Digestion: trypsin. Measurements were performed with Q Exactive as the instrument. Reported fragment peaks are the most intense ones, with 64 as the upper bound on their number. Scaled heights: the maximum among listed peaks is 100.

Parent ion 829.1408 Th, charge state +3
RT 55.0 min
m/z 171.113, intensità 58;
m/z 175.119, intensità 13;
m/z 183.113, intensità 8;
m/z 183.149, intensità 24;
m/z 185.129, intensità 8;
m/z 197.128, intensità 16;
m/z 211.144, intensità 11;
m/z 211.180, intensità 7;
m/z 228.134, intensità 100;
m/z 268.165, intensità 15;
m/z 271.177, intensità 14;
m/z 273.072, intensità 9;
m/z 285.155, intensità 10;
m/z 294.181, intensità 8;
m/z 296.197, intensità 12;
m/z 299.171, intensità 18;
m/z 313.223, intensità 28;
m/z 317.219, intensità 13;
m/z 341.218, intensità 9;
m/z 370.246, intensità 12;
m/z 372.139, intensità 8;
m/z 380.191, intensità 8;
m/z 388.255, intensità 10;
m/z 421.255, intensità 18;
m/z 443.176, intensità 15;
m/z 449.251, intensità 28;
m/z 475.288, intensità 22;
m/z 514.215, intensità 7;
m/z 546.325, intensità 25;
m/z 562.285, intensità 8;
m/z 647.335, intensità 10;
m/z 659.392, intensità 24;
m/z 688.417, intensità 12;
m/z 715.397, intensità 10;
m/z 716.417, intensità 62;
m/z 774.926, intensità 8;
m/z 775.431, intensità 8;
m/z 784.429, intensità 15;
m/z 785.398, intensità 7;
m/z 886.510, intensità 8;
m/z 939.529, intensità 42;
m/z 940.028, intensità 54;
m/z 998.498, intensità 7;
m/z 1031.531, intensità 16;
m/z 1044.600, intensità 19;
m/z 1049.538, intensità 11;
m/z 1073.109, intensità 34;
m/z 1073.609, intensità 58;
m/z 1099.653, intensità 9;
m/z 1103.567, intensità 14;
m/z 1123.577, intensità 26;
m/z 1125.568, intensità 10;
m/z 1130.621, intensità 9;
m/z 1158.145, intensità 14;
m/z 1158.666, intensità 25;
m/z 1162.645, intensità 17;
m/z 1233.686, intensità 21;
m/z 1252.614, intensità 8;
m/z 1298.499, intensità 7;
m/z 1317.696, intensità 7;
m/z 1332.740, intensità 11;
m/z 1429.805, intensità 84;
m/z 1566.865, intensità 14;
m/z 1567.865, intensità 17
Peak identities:
317.219	y3 +GIK
388.255	y4 +A
475.288	y5 +S
546.325	y6 +A
1162.645	y12
1233.686	y13 +A
1332.740	y14 +V
1429.805	y15 +P
1566.865	y16 +H
939.529	y19++ +PTL
1044.600	y21++ +PL
1073.109	y22++ +G
171.113	b2 +AV
228.134	b3 +G
341.218	b4 +L
370.246	y4-H2O
774.926	y16-H2O++
313.223	a4
183.149	PL-CO internal
185.129	IA internal
197.128	PV internal
211.144	PL internal
268.165	LGP internal
449.251	PTLH internal
659.392	PLPTLH internal
775.431	y16-H2O++ isotope
940.028	y19++ isotope
1073.609	y22++ isotope
1567.865	y16 isotope
First choice: AVGLGPLPTLHPVAGFELGIASAGIK (0.99)
Modified residues: none
Calculated monoisotopic mass: 2484.4104 Da
Mass error: -4.0 ppm
Bonds covered: 14 of 25
Order not fixed by the main ion series: A1-V2, P6-L7, P8-L10, G15-I20, G24-K26